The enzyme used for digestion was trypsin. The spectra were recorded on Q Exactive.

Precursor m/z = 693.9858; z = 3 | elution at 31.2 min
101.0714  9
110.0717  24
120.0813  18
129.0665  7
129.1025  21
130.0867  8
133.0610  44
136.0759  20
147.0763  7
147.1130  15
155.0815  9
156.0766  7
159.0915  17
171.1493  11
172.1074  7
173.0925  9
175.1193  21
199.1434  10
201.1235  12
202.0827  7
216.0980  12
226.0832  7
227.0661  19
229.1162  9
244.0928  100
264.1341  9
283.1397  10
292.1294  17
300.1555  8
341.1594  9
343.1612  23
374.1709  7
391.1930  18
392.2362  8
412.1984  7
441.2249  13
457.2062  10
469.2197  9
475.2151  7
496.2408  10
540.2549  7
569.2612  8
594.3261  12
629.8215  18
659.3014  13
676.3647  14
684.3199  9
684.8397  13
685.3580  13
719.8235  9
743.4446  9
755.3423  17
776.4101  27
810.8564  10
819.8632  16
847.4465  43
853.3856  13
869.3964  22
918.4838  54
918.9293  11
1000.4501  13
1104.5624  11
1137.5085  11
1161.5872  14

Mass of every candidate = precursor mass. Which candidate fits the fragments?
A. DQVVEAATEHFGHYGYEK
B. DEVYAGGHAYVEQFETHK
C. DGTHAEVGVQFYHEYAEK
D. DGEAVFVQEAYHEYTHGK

DQVVEAATEHFGHYGYEK, labeled A. Count of matched b and y ions: 14 for A, 1 for B, 1 for C and 2 for D.

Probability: 99%
Matched peaks: {"y1": 147.1130, "y4": 496.2408, "y5": 659.3014, "y7": 853.3856, "y8": 1000.4501, "y9": 1137.5085, "y9 2+": 569.2612, "y12 2+": 719.8235, "y13 2+": 755.3423, "y14 2+": 819.8632, "y15 2+": 869.3964, "y16 2+": 918.9293, "b2": 244.0928, "b3": 343.1612, "y1-H2O": 129.1025, "y1-NH3": 130.0867, "y14-H2O 2+": 810.8564, "b2-H2O": 226.0832, "b2-NH3": 227.0661, "a2": 216.0980, "internal-AT-H2O": 155.0815, "internal-VV-CO": 171.1493, "internal-AT": 173.0925, "internal-VV": 199.1434, "internal-VE-CO": 201.1235, "internal-VE": 229.1162, "internal-VEA": 300.1555, "Imm-Q": 101.0714, "Imm-H": 110.0717, "Imm-F": 120.0813, "Imm-Y": 136.0759}